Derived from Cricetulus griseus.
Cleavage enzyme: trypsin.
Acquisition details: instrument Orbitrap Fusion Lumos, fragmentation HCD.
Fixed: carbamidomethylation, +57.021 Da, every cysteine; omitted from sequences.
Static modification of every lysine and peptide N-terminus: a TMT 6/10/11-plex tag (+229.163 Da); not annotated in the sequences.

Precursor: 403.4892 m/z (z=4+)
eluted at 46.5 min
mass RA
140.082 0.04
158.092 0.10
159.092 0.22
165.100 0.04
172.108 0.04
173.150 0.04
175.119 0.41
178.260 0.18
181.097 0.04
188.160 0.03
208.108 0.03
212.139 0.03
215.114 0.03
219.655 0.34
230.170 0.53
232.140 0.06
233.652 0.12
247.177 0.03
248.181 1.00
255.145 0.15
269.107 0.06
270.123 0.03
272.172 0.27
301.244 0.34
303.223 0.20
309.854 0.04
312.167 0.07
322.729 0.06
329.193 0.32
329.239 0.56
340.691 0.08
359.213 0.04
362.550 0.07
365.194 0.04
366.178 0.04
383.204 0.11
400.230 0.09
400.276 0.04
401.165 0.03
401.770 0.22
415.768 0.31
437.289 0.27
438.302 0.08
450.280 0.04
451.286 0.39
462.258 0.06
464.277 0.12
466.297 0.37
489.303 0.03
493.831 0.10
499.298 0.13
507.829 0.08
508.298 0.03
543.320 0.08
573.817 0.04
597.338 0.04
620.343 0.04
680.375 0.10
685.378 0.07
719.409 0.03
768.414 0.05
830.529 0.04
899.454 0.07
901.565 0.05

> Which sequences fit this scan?
KGWALMHPGR, probability 0.99

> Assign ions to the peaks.
  158.092 y1-NH3
  159.092 immonium W
  165.100 y3^2
  175.119 y1
  215.114 y2-NH3
  230.170 whole tag
  232.140 y2
  312.167 y3-NH3
  322.729 b2^2
  329.193 y3
  415.768 b3^2
  451.286 b4^2
  507.829 b5^2
  830.529 b3
  901.565 b4

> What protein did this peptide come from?
Procollagen-lysine,2-oxoglutarate 5-dioxygenase 1 (H671_2g5902, A0A061II70), residues 550 to 559 (other genes whose proteins hold it: 1).

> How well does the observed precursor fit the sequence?
We calculate m/z 403.4893, so the error is -0.2 ppm.